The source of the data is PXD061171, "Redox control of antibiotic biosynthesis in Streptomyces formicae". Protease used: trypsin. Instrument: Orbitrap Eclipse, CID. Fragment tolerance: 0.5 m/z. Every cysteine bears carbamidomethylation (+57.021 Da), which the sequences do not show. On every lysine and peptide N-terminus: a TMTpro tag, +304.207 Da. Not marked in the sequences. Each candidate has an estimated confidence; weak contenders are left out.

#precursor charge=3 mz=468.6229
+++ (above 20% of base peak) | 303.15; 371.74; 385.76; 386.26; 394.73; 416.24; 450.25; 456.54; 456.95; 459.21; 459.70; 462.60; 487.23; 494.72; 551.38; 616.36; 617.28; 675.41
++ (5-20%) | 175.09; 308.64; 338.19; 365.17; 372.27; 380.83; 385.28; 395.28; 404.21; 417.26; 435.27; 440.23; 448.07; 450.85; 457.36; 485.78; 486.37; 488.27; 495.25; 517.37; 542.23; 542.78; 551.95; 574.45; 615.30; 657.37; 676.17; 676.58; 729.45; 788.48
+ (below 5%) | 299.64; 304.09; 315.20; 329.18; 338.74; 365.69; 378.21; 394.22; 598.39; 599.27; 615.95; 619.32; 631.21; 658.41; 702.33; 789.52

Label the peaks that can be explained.
* 175.09 = y1
* 303.15 = y2
* 308.64 = y5^2
* 365.17 = y6^2
* 385.76 = b5-H2O^2
* 394.73 = b5^2
* 404.21 = b1
* 416.24 = y3
* 417.26 = y3+i
* 435.27 = y8-H2O^2
* 450.25 = b6-H2O^2
* 459.21 = b6^2
* 462.60 = precursor-H2O^3
* 485.78 = b7-H2O^2
* 487.23 = y4
* 488.27 = y4+i
* 494.72 = b7^2
* 517.37 = b2
* 551.38 = b8^2
* 574.45 = b3
* 615.30 = b9^2
* 616.36 = y5
* 617.28 = y5+i
* 657.37 = b4-H2O
* 658.41 = b4-H2O+i
* 675.41 = b4
* 729.45 = y6
* 788.48 = b5
* 789.52 = b5+i

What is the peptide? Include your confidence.
VIGTIEAIQR
Est. probability: 99%

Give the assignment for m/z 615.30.
That's b9^2 at m/z 615.30, in other words the first 9 residues (VIGTIEAIQ), charge 2+.

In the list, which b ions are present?
b1, b2, b3, b4, b5, b6, b7, b8 and b9.